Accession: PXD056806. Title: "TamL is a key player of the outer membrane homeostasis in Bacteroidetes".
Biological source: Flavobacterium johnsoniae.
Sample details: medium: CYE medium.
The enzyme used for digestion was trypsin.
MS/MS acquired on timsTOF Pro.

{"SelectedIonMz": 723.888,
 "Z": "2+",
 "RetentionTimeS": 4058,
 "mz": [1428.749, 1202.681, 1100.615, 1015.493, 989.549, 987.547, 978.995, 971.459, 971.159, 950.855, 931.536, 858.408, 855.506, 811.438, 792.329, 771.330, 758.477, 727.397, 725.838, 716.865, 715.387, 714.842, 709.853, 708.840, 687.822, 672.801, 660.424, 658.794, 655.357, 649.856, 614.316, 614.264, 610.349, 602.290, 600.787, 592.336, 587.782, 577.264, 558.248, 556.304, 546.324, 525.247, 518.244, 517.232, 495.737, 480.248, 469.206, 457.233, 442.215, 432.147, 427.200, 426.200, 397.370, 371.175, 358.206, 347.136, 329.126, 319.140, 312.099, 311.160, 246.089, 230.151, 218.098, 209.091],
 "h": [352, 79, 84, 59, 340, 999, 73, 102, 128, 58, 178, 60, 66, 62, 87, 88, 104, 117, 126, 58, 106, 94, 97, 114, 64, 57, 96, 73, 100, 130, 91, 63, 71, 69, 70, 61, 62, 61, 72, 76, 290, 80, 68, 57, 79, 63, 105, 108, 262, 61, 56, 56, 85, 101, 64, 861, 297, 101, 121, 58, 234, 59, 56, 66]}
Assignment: MNTIGGDVLTAINK
Match probability: 90%
PTMs: none; Share of listed intensity explained: 44%; Backbone bonds with an ion: 5 of 13; Protein: 3-hydroxyacyl-CoA dehydrogenase, NAD-binding (Fjoh_4753, A5FAL7); Measured neutral mass: 1445.761 Da; Order not shown by the fragments: M1-N2, G5-D7, V8-L9, T10-K14
What each peak is: 546.32: y5+ | 758.48: y7+ | 987.55: y10+ | 1100.62: y11+ | 246.09: b2+ | 347.14: b3+ | 855.51: y8-H2O+ | 592.34: y12-H2O++ | 649.86: y13-NH3++ | 329.13: b3-H2O+ | 442.22: b4-H2O+ | 771.33: b8-NH3+ | 218.10: a2+ | 319.14: a3+